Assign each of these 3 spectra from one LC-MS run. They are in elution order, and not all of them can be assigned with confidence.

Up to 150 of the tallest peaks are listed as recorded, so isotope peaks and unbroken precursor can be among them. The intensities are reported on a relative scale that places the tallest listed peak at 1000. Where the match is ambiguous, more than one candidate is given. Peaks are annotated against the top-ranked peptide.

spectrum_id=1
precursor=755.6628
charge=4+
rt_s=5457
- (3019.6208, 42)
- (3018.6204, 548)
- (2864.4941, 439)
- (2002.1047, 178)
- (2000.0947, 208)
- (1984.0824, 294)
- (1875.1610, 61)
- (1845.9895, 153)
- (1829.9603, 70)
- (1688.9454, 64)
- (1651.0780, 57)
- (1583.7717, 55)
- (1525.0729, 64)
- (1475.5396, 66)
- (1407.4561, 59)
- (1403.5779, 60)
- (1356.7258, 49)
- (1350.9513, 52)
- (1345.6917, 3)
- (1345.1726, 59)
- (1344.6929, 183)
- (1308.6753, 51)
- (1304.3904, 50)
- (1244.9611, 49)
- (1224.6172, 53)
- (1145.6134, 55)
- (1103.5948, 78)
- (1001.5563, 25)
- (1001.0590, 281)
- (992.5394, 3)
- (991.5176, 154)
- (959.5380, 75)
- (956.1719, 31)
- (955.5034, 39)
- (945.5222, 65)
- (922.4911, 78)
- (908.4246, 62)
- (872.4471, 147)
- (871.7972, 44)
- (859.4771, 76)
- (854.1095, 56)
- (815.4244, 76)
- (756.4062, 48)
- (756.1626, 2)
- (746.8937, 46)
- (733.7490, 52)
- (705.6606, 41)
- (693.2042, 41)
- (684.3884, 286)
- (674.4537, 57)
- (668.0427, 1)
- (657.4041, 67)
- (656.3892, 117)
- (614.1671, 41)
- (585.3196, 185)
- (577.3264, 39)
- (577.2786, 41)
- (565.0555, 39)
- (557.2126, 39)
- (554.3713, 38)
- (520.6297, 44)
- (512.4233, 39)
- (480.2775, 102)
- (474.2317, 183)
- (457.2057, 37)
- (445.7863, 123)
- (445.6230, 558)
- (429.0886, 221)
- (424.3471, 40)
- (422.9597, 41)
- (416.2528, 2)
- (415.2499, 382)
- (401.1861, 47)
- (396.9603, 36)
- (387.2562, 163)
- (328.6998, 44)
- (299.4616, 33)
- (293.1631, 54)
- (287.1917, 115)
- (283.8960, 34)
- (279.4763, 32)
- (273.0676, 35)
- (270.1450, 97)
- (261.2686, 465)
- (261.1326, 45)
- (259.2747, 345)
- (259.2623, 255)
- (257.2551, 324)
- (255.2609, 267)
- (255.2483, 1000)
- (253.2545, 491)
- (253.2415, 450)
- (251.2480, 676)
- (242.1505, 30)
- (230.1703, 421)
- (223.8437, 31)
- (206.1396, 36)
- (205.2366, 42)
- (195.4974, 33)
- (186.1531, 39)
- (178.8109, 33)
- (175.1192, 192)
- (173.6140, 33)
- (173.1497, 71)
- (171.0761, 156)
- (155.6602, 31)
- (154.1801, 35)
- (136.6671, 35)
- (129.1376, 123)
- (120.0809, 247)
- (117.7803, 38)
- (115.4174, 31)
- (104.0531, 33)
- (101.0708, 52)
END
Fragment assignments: no ion series assigned
Match: unidentified
Observed mass: 3018.622 Da

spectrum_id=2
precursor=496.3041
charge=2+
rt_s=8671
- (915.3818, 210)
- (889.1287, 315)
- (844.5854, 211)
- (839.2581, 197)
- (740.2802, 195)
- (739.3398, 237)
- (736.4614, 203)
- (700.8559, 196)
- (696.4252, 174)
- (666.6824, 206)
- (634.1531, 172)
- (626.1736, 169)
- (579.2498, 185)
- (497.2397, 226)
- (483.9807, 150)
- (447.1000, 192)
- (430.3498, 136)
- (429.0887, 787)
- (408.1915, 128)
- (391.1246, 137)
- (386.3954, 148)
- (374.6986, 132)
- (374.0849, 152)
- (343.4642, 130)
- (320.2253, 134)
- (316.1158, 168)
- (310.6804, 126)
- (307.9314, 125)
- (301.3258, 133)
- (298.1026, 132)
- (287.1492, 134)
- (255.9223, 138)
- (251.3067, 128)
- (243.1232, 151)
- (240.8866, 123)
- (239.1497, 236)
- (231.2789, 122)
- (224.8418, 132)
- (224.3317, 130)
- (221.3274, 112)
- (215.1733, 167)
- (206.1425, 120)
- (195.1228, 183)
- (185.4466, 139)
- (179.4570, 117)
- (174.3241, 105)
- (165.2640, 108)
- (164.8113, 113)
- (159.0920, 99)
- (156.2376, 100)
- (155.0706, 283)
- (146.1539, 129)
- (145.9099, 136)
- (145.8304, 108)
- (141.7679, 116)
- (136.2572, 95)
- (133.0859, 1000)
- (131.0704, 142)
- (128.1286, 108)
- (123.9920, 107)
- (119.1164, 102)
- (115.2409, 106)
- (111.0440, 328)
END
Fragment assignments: no ion series assigned
Match: not identified
Observed mass: 990.594 Da

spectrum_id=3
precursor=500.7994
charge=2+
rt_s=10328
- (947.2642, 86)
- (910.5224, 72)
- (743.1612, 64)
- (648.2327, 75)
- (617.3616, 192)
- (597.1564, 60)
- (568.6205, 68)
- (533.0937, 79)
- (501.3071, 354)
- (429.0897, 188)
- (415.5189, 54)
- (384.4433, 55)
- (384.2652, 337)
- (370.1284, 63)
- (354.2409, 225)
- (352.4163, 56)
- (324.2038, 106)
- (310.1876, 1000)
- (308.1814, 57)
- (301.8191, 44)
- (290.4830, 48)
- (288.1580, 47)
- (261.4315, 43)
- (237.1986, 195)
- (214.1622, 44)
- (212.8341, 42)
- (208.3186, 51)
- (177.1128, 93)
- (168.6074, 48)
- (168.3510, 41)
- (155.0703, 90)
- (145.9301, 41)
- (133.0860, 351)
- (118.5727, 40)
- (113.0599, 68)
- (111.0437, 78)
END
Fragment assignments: no ion series assigned
Match: not identified
Observed mass: 999.584 Da

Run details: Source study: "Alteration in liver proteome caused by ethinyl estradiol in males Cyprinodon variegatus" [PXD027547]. In terms of species, the sample is from Cyprinodon variegatus. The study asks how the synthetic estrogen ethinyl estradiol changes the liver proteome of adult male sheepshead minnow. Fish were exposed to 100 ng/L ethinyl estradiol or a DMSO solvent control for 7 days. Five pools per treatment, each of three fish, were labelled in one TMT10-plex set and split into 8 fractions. Enzyme: trypsin. MS/MS acquired on LTQ Orbitrap Elite.